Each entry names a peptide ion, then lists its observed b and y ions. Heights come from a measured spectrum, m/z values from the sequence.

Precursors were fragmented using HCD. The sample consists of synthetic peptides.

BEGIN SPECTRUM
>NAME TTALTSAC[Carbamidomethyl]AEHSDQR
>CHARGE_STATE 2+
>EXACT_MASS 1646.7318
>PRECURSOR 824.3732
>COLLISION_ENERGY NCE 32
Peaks
moz=203.103, h=21.7, ann=b2
moz=274.140, h=33.4, ann=b3
moz=303.178, h=76.1, ann=y2
moz=387.224, h=13.6, ann=b4
moz=505.237, h=16.7, ann=y4
moz=580.741, h=10.9, ann=y10²⁺
moz=631.265, h=23.9, ann=y11²⁺
moz=642.295, h=39.8, ann=y5
moz=687.807, h=18.9, ann=y12²⁺
moz=723.326, h=24.7, ann=y13²⁺
moz=771.338, h=32.2, ann=y6
moz=842.375, h=26.0, ann=y7
moz=1002.406, h=54.9, ann=y8
moz=1073.443, h=51.5, ann=y9
moz=1160.475, h=85.3, ann=y10
moz=1261.523, h=100.0, ann=y11
moz=1345.569, h=16.9, ann=b13
moz=1374.607, h=20.6, ann=y12
END SPECTRUM

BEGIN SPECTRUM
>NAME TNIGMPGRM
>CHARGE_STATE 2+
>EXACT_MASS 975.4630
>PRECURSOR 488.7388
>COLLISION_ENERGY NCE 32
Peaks
moz=216.098, h=82.8, ann=b2
moz=230.620, h=1.9, ann=y4²⁺
moz=363.181, h=2.3, ann=y3
moz=386.203, h=4.6, ann=b4
moz=414.213, h=0.4, ann=b8²⁺
moz=460.234, h=73.2, ann=y4
moz=591.274, h=15.4, ann=y5
moz=648.296, h=100.0, ann=y6
moz=761.380, h=43.9, ann=y7
moz=875.423, h=1.5, ann=y8
END SPECTRUM

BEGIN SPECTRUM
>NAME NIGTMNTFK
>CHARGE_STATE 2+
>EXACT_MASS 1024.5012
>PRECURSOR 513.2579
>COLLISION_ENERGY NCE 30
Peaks
moz=147.113, h=16.7, ann=y1
moz=228.134, h=20.4, ann=b2
moz=294.181, h=10.3, ann=y2
moz=395.229, h=7.2, ann=y3
moz=456.236, h=1.5, ann=y8²⁺
moz=509.272, h=7.7, ann=y4
moz=640.312, h=7.8, ann=y5
moz=741.360, h=8.2, ann=y6
moz=798.381, h=100.0, ann=y7
moz=879.403, h=14.4, ann=b8
moz=911.466, h=2.2, ann=y8
END SPECTRUM

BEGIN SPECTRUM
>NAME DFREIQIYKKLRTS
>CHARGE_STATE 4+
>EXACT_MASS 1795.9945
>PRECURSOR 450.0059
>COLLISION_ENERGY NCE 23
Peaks
moz=106.050, h=2.1, ann=y1
moz=210.106, h=1.2, ann=b3²⁺
moz=238.645, h=1.8, ann=y4²⁺
moz=263.103, h=5.6, ann=b2
moz=274.627, h=6.2, ann=b4²⁺
moz=302.692, h=2.4, ann=y5²⁺
moz=331.169, h=7.2, ann=b5²⁺
moz=336.878, h=4.4, ann=y8³⁺
moz=363.199, h=2.0, ann=y3
moz=366.740, h=4.4, ann=y6²⁺
moz=379.564, h=9.0, ann=y9³⁺
moz=395.198, h=16.3, ann=b6²⁺
moz=417.259, h=11.7, ann=y10³⁺
moz=419.204, h=2.1, ann=b3
moz=441.247, h=27.4, ann=b10³⁺
moz=448.272, h=37.9, ann=y7²⁺
moz=451.740, h=1.5, ann=b7²⁺
moz=476.283, h=5.7, ann=y4
moz=504.814, h=100.0, ann=y8²⁺
moz=512.307, h=63.2, ann=y12³⁺
moz=548.246, h=30.6, ann=b4
moz=561.330, h=19.3, ann=y13³⁺
moz=564.658, h=10.9, ann=b13³⁺
moz=568.843, h=79.1, ann=y9²⁺
moz=604.378, h=4.5, ann=y5
moz=625.385, h=3.0, ann=y10²⁺
moz=661.330, h=14.9, ann=b5
moz=689.906, h=1.1, ann=y11²⁺
moz=732.473, h=1.7, ann=y6
moz=789.389, h=4.8, ann=b6
moz=895.536, h=0.7, ann=y7
END SPECTRUM

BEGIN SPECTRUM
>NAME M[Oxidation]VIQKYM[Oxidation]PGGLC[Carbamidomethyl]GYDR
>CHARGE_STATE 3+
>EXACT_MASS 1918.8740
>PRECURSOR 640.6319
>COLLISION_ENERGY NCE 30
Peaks
moz=175.119, h=16.2, ann=y1
moz=227.108, h=1.3, ann=y3²⁺
moz=247.111, h=25.3, ann=b2
moz=290.146, h=2.3, ann=y2
moz=335.634, h=6.4, ann=y5²⁺
moz=360.195, h=16.9, ann=b3
moz=390.210, h=1.8, ann=b6²⁺
moz=463.727, h=1.5, ann=b7²⁺
moz=488.254, h=3.0, ann=b4
moz=497.724, h=39.6, ann=y9²⁺
moz=510.231, h=18.1, ann=y4
moz=616.349, h=10.5, ann=b5
moz=670.261, h=34.2, ann=y5
moz=716.821, h=17.9, ann=y12²⁺
moz=779.412, h=6.9, ann=b6
moz=780.850, h=16.1, ann=y13²⁺
moz=783.345, h=9.1, ann=y6
moz=837.392, h=32.9, ann=y14²⁺
moz=840.367, h=25.3, ann=y7
moz=886.927, h=2.3, ann=y15²⁺
moz=897.388, h=19.7, ann=y8
moz=926.447, h=6.8, ann=b7
moz=994.441, h=100.0, ann=y9
moz=1141.476, h=8.0, ann=y10
moz=1304.540, h=9.3, ann=y11
END SPECTRUM

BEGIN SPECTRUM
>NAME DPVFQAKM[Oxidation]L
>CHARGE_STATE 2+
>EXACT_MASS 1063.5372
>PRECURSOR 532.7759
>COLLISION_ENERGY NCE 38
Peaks
moz=132.102, h=6.0, ann=y1
moz=213.087, h=100.0, ann=b2
moz=279.137, h=48.4, ann=y2
moz=312.155, h=61.7, ann=b3
moz=377.202, h=1.3, ann=y6²⁺
moz=407.232, h=36.4, ann=y3
moz=459.224, h=11.1, ann=b4
moz=475.262, h=13.8, ann=y8²⁺
moz=478.269, h=34.9, ann=y4
moz=587.282, h=6.6, ann=b5
moz=606.328, h=10.5, ann=y5
moz=658.320, h=6.8, ann=b6
moz=753.396, h=21.9, ann=y6
moz=786.414, h=1.2, ann=b7
moz=852.465, h=5.0, ann=y7
END SPECTRUM

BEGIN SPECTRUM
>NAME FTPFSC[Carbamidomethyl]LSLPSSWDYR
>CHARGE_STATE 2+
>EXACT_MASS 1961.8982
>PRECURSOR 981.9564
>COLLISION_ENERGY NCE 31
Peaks
moz=175.119, h=3.4, ann=y1
moz=249.123, h=4.8, ann=b2
moz=338.182, h=30.6, ann=y2
moz=346.176, h=2.1, ann=b3
moz=453.209, h=3.9, ann=y3
moz=493.245, h=1.0, ann=b4
moz=580.277, h=1.4, ann=b5
moz=639.289, h=3.0, ann=y4
moz=726.321, h=2.8, ann=y5
moz=740.307, h=1.4, ann=b6
moz=809.372, h=1.1, ann=y13²⁺
moz=813.353, h=3.7, ann=y6
moz=853.391, h=1.8, ann=b7
moz=857.898, h=33.2, ann=y14²⁺
moz=908.422, h=2.8, ann=y15²⁺
moz=910.405, h=100.0, ann=y7
moz=940.423, h=1.1, ann=b8
moz=1023.489, h=17.5, ann=y8
moz=1053.507, h=1.4, ann=b9
moz=1110.521, h=36.6, ann=y9
moz=1223.605, h=14.0, ann=y10
moz=1383.636, h=11.0, ann=y11
moz=1470.668, h=13.6, ann=y12
moz=1617.737, h=2.7, ann=y13
moz=1714.789, h=4.0, ann=y14
END SPECTRUM

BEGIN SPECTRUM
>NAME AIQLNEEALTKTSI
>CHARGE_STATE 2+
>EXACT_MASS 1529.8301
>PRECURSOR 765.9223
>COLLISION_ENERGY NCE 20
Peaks
moz=132.102, h=7.2, ann=y1
moz=185.128, h=31.0, ann=b2
moz=219.134, h=62.6, ann=y2
moz=313.187, h=100.0, ann=b3
moz=320.182, h=47.1, ann=y3
moz=426.271, h=30.7, ann=b4
moz=448.277, h=85.4, ann=y4
moz=540.314, h=15.6, ann=b5
moz=549.324, h=71.0, ann=y5
moz=606.335, h=19.4, ann=b11²⁺
moz=656.859, h=46.2, ann=b12²⁺
moz=662.408, h=34.0, ann=y6
moz=669.357, h=29.9, ann=b6
moz=673.862, h=77.6, ann=y12²⁺
moz=700.375, h=35.0, ann=b13²⁺
moz=730.404, h=6.1, ann=y13²⁺
moz=733.445, h=33.9, ann=y7
moz=798.399, h=19.4, ann=b7
moz=862.488, h=27.7, ann=y8
moz=869.436, h=27.1, ann=b8
moz=982.520, h=31.7, ann=b9
moz=991.531, h=22.6, ann=y9
moz=1083.568, h=38.1, ann=b10
moz=1105.573, h=43.1, ann=y10
moz=1211.663, h=15.5, ann=b11
moz=1218.658, h=36.2, ann=y11
moz=1312.711, h=27.0, ann=b12
moz=1346.716, h=14.2, ann=y12
moz=1399.743, h=2.4, ann=b13
END SPECTRUM

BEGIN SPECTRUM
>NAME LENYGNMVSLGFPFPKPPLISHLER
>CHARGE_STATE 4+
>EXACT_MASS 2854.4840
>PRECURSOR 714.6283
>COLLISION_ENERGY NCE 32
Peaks
moz=175.119, h=18.1, ann=y1
moz=243.134, h=38.8, ann=b2
moz=357.177, h=26.8, ann=b3
moz=429.591, h=9.0, ann=y11³⁺
moz=482.782, h=8.4, ann=y8²⁺
moz=510.965, h=19.0, ann=y13³⁺
moz=520.240, h=6.0, ann=b4
moz=531.309, h=100.0, ann=y9²⁺
moz=554.305, h=5.7, ann=y4
moz=595.356, h=6.4, ann=y10²⁺
moz=641.337, h=23.8, ann=y5
moz=643.883, h=50.2, ann=y11²⁺
moz=691.305, h=8.6, ann=b6
moz=717.417, h=14.8, ann=y12²⁺
moz=765.943, h=86.1, ann=y13²⁺
moz=822.345, h=7.7, ann=b7
moz=839.477, h=19.8, ann=y14²⁺
moz=867.988, h=48.2, ann=y15²⁺
moz=924.530, h=8.7, ann=y16²⁺
moz=964.557, h=12.0, ann=y8
moz=968.046, h=76.5, ann=y17²⁺
moz=1017.580, h=24.0, ann=y18²⁺
moz=1061.610, h=73.8, ann=y9
moz=1083.101, h=6.0, ann=y19²⁺
moz=1168.633, h=10.3, ann=y21²⁺
moz=1286.758, h=15.0, ann=y11
moz=1530.879, h=6.9, ann=y13
END SPECTRUM

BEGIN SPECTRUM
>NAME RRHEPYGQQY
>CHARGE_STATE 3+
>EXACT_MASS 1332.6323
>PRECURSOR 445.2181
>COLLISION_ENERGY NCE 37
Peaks
moz=182.081, h=32.3, ann=y1
moz=225.638, h=11.5, ann=b3²⁺
moz=290.159, h=27.9, ann=b4²⁺
moz=313.210, h=6.3, ann=b2
moz=338.686, h=20.1, ann=b5²⁺
moz=420.217, h=25.6, ann=b6²⁺
moz=448.728, h=100.0, ann=b7²⁺
moz=512.757, h=46.6, ann=b8²⁺
moz=576.786, h=5.6, ann=b9²⁺
moz=1024.507, h=5.1, ann=b8
END SPECTRUM

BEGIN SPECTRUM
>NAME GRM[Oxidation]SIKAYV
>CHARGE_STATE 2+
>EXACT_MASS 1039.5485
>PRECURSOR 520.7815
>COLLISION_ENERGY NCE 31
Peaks
moz=118.086, h=8.3, ann=y1
moz=214.130, h=4.8, ann=b2
moz=281.144, h=86.8, ann=b5²⁺
moz=281.150, h=86.8, ann=y2
moz=345.192, h=14.2, ann=b6²⁺
moz=352.187, h=4.3, ann=y3
moz=380.710, h=100.0, ann=b7²⁺
moz=462.242, h=69.5, ann=b8²⁺
moz=480.282, h=15.7, ann=y4
moz=561.281, h=66.5, ann=b5
moz=593.366, h=2.2, ann=y5
moz=689.376, h=59.8, ann=b6
moz=760.413, h=63.4, ann=b7
moz=923.477, h=2.8, ann=b8
END SPECTRUM